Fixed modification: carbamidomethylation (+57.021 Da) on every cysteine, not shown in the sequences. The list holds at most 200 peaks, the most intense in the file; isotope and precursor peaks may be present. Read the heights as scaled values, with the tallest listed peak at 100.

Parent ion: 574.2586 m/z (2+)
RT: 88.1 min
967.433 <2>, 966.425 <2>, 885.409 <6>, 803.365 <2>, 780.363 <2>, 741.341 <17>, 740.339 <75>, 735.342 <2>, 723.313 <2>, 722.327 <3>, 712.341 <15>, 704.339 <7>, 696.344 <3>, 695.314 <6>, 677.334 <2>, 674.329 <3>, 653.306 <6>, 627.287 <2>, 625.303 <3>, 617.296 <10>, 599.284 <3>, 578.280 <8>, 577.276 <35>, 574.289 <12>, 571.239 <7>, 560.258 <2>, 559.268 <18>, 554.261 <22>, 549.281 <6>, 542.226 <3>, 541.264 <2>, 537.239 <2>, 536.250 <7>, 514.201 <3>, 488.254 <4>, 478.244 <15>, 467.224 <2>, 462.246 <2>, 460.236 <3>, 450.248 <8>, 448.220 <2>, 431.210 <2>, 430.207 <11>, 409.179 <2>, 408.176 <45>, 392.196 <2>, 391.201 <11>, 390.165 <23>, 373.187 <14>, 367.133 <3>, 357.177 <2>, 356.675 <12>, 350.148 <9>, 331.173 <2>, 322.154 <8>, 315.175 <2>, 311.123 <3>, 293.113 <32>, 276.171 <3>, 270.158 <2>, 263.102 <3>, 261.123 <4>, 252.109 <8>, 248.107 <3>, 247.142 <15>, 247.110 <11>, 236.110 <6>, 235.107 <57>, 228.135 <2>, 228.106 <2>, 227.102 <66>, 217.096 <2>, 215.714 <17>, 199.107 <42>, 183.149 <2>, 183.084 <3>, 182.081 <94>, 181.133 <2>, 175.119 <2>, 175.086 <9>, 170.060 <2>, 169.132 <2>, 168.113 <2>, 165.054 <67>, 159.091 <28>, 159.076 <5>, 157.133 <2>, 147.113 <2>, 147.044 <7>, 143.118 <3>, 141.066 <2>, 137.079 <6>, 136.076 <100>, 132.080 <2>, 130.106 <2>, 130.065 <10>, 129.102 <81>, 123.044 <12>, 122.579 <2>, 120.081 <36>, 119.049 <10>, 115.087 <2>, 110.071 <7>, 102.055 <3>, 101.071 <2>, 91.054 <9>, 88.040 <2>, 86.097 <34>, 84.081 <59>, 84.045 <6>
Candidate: DFKWYPEY
How sure: very strong, 99%
Mods: none
Theoretical neutral mass: 1146.5022 Da
Precursor error: +0.4 ppm
Bonds covered: 5 of 7
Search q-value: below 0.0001
Protein match: Malolactic enzyme (IGS65_008360, A0AAX1K1Q5)
Residues: 533-540
Fragment annotation: imm. Y (136.076), y1 (182.081), b5 (740.339), int. PE (227.102), imm. K-NH3 (84.081), a2 (235.107), y3 (408.176), int. PE-CO (199.107), imm. F (120.081), b4 (577.276), y2-H2O (293.113), imm. W (159.091), y3-H2O (390.165), b4-H2O (559.268), b5 isotope (741.341), int. KWY (478.244), a5 (712.341), b3-H2O (373.187), int. WY (350.148), int. WY-CO (322.154), b4 isotope (578.280), y4 (571.239), y6 (885.409), imm. E-H2O (84.045), a2 isotope (236.110), imm. Y isotope (137.079), a4 (549.281), int. YP (261.123), b5-H2O (722.327), imm. E (102.055), int. FK (276.171), y2 (311.123), y1 isotope (183.084), b2 (263.102), int. PE isotope (228.106), b7 isotope (967.433), b7 (966.425), a1 (88.040), y3 isotope (409.179), b5-NH3 (723.313), int. FKW (462.246)

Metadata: Organism: Streptococcus mutans serotype C. Conditions of this sample: material: cytoplasmic membrane; medium: Terleckyj defined medium; genotype: srtA deletion. Proteolysis: trypsin. Source instrument: Q Exactive HF.